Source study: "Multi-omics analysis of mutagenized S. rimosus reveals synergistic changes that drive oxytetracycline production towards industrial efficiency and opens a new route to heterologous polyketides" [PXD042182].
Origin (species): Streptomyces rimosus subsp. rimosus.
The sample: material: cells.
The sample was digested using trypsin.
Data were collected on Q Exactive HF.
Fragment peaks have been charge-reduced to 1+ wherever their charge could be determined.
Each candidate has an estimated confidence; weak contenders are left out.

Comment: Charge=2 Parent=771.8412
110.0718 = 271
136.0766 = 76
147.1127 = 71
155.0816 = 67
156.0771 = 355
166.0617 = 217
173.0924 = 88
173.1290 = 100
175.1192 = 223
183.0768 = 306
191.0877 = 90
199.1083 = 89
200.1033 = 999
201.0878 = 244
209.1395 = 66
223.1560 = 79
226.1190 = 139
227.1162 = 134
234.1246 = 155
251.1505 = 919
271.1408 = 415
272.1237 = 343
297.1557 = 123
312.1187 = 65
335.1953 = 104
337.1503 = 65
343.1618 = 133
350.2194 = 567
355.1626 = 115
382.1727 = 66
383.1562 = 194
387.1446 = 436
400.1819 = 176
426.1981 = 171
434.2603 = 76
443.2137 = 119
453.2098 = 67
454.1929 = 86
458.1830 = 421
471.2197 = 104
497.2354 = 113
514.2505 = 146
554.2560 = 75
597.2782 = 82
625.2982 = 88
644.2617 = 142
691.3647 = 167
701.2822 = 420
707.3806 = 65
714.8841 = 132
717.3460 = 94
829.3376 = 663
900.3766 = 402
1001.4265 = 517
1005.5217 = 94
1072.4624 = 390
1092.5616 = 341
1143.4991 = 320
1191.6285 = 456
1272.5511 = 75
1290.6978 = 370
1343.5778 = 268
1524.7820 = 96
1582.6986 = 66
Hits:
1. AQAEAATAGAGWAC(+57.02)AH (confidence 99%)
PTMs: carbamidomethylation on C14
Elemental formula: C64H95N21O22S
Monoisotopic mass: 1541.6681 Da
Precursor error: -0.2 ppm
Backbone bonds with an ion: 13 of 15
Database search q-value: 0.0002
Protein's organism: Streptomyces rimosus
Order not fixed by the main ion series: A1-Q2, G9-A10
Assigned peaks:
110.07  Imm-H
155.08  AT-H2O internal
156.08  y1+
173.09  AT internal
183.08  b2-NH3+
200.10  b2+
201.09  AE internal
227.12  y2+
271.14  b3+
272.12  AEA internal
343.16  AEAA internal
382.17  b4-H2O+
383.16  b4-NH3+
387.14  y3+
400.18  b4+
453.21  b5-H2O+
454.19  b5-NH3+
458.18  y4+
471.22  b5+
625.30  b7-H2O+
644.26  y5+
701.28  y6+
829.34  y8+
900.38  y9+
1001.43  y10+
1072.46  y11+
1143.50  y12+
1272.55  y13+
1343.58  y14+